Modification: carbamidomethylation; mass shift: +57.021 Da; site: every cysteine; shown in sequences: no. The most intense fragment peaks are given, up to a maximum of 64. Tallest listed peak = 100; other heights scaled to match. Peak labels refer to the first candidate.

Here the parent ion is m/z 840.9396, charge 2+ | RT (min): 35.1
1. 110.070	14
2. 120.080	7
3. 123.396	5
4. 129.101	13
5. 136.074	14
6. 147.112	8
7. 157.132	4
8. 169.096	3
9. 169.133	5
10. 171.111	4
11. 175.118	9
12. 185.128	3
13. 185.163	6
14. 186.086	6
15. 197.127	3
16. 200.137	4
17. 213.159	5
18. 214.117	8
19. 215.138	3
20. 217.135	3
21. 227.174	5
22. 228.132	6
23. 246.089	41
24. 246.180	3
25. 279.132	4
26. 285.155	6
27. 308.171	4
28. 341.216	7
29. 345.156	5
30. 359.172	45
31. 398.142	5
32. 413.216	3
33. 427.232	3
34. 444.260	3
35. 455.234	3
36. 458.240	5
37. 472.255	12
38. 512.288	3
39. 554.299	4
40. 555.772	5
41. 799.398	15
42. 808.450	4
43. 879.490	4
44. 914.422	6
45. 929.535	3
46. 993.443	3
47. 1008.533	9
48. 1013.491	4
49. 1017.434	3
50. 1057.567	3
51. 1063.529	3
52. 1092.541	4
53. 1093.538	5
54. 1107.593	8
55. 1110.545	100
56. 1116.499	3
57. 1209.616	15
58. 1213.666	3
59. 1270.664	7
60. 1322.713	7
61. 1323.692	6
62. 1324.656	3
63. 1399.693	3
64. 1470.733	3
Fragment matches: 110.070 [imm H] | 169.133 [internal VP-CO] | 175.118 [y1] | 185.163 [internal LV-CO] | 197.127 [internal VP] | 200.137 [internal NI-CO] | 213.159 [internal LV] | 227.174 [internal IL] | 228.132 [internal NI] | 246.089 [b2] | 341.216 [internal NIL] | 359.172 [b3] | 444.260 [a4] | 455.234 [b4-NH3] | 472.255 [b4] | 512.288 [y4] | 554.299 [b5-NH3] | 555.772 [y10^2+] | 799.398 [y7] | 914.422 [y8] | 1013.491 [y9] | 1092.541 [y10-H2O] | 1093.538 [y10-H2O isotope] | 1110.545 [y10] | 1209.616 [y11] | 1322.713 [y12]
Best match: MNILVPVDGTEHSLR (secure, 99%)
Mods: none
Elemental formula: C72H121N21O23S
Calculated mass: 1679.8665 Da
Precursor error: -1.1 ppm
Intensity explained: 64%
Bond coverage: 9 of 14
Observed mass: 1679.865 Da

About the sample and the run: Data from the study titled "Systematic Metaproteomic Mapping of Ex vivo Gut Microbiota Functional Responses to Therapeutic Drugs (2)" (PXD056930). The sample was digested using trypsin. Acquisition details: instrument Orbitrap Exploris 480, fragmentation HCD.